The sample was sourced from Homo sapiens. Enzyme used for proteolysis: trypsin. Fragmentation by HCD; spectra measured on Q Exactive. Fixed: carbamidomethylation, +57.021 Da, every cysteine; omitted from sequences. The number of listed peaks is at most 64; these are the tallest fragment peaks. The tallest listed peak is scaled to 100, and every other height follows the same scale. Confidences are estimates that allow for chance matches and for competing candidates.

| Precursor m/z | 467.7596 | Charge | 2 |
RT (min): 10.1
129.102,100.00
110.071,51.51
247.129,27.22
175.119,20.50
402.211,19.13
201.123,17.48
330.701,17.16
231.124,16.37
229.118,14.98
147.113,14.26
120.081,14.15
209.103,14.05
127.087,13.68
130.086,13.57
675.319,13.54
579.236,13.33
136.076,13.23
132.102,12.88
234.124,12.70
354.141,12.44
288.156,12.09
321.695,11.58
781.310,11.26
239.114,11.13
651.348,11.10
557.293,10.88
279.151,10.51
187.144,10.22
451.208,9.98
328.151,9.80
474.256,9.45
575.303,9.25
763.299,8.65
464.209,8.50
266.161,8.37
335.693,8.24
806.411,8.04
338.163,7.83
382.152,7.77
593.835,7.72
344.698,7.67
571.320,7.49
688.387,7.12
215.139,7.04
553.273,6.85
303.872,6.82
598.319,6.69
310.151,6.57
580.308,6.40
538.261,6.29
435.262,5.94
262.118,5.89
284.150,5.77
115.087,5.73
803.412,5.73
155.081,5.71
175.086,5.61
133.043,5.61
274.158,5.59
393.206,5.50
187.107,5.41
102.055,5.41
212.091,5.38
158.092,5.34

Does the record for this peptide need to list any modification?
Yes, the peptide carries deamidation on N7.

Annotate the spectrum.
132.102: y1 +L; 247.129: y2 +N[Deamidated]; 598.319: y5 +HTI; 806.411: y7 +HA; 266.161: b2 +KH; 474.256: b4 +AH; 575.303: b5 +T; 288.156: b5²⁺; 688.387: b6 +I; 344.698: b6²⁺; 803.412: b7 +N[Deamidated]; 402.211: b7²⁺; 580.308: y5-H2O; 651.348: y6-H2O; 229.118: b4-NH3²⁺; 557.293: b5-H2O; 279.151: b5-H2O²⁺; 335.693: b6-H2O²⁺; 393.206: b7-H2O²⁺; 310.151: int(AHT); 110.071: immonium H

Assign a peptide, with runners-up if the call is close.
KHAHTIN[Deamidated]L [99%]

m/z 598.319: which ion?
What appears at m/z 598.319 is y5, namely the last 5 residues (HTINL), charge 1+.

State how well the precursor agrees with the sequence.
Computed m/z 467.7589, giving +1.5 ppm error.

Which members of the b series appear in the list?
b2, b4, b5, b6 and b7.

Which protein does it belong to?
LIM domain-binding protein 3 (LDB3, O75112), residues 720 to 727.